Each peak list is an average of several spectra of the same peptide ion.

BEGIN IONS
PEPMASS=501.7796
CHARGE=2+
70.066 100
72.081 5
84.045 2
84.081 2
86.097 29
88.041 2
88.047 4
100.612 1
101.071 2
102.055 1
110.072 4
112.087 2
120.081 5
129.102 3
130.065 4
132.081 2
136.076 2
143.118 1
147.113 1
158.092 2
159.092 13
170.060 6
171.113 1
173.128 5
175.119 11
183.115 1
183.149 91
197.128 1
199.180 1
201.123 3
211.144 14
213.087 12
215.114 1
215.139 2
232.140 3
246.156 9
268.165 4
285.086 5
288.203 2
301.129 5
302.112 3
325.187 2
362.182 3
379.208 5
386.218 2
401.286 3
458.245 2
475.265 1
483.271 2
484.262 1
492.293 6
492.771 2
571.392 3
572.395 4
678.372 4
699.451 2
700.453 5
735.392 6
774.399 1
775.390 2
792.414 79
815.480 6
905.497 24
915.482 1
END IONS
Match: PIGGWLFGR (99%)
Modifications: none; Share of listed intensity explained: 78%; Bonds covered: 8 of 8; Order not shown by the fragments: none
Fragment assignments:
175.119 y1
232.140 y2
379.208 y3
492.293 y4
678.372 y5
735.392 y6
792.414 y7
905.497 y8
211.144 b2
268.165 b3
325.187 b4
158.092 y1-NH3
215.114 y2-NH3
362.182 y3-NH3
475.265 y4-NH3
775.390 y7-NH3
183.149 a2
492.771 prec-H2O²⁺
143.118 IG-CO internal
171.113 IG internal
301.129 GGW internal
70.066 imm. P
86.097 imm. L/I
112.087 imm. R-NH3
120.081 imm. F
159.092 imm. W

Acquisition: The biological material was derived from Escherichia coli. Fragmentation was done with HCD.